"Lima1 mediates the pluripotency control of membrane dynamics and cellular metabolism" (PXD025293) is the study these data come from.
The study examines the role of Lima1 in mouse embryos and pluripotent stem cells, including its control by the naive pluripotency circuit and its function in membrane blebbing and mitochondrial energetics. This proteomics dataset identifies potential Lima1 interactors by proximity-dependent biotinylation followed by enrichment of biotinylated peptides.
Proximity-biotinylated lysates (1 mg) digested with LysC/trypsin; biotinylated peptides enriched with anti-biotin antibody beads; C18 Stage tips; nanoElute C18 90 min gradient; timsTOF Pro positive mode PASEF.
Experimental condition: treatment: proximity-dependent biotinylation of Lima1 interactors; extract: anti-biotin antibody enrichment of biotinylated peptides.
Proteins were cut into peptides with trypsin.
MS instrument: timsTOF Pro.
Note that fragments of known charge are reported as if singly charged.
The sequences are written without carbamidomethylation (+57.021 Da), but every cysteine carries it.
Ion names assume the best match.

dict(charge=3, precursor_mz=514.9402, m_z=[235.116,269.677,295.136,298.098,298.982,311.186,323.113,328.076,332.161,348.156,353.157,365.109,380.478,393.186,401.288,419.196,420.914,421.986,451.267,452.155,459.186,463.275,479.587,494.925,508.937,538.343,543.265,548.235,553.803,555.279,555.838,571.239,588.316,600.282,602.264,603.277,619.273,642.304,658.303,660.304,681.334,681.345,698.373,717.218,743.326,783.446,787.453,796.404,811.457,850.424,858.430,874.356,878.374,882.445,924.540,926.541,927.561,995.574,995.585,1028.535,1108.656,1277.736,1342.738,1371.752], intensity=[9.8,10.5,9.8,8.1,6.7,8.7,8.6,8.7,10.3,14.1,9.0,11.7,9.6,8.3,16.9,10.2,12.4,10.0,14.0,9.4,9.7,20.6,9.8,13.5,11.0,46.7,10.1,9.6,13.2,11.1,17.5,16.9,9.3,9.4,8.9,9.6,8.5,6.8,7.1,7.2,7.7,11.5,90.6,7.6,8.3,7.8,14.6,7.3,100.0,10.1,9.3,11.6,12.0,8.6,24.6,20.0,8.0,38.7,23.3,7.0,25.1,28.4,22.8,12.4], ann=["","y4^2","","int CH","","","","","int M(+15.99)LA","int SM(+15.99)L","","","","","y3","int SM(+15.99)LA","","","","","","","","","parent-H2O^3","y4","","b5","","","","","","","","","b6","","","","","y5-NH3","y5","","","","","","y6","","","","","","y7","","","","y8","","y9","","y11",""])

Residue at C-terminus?
Arginine, i.e. R.

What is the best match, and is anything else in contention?
AESM(+15.99)LAILCHILR (0.99)